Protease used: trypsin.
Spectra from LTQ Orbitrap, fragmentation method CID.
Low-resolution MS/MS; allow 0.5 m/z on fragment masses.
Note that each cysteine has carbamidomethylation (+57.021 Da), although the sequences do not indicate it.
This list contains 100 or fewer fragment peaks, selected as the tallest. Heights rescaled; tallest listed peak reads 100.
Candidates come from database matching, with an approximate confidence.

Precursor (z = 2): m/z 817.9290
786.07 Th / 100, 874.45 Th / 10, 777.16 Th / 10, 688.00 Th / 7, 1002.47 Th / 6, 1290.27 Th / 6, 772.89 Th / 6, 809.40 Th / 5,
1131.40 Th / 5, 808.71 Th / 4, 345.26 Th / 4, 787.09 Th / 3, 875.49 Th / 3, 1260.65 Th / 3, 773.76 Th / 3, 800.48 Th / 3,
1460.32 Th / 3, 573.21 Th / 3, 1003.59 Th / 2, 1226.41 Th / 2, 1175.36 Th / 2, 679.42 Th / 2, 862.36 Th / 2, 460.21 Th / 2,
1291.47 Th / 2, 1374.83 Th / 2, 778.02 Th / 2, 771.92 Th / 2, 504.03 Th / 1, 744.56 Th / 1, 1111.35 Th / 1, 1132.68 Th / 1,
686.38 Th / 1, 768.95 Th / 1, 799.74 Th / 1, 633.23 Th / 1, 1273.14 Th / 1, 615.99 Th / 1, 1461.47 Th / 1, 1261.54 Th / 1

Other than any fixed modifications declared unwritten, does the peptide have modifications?
Yes, report oxidation on M1.

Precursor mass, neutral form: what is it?
It is 1633.843 Da, since (m/z − 1.00728) × 2 gives that value.

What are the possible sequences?
M[Oxidation]LNEEKTSLLDAVR (0.99)

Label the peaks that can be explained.
874.45 y8
688.00 y12^2
1002.47 y9
1131.40 y10
808.71 p-H2O^2
345.26 y3
875.49 y8 M+1
1260.65 y11
573.21 y5
1003.59 y9 M+1
1175.36 b10
862.36 b7
460.21 y4
686.38 y6
1261.54 y11 M+1

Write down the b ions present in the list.
b7 and b10.

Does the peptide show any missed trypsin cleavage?
n = 1; after K6.

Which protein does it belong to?
Fe-S cluster assembly protein SufD (C8U37_1127, A0A2T5IIV9), residues 1 to 14.

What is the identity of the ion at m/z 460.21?
The signal at m/z 460.21 corresponds to y4, namely the last 4 residues (DAVR), charge 1+.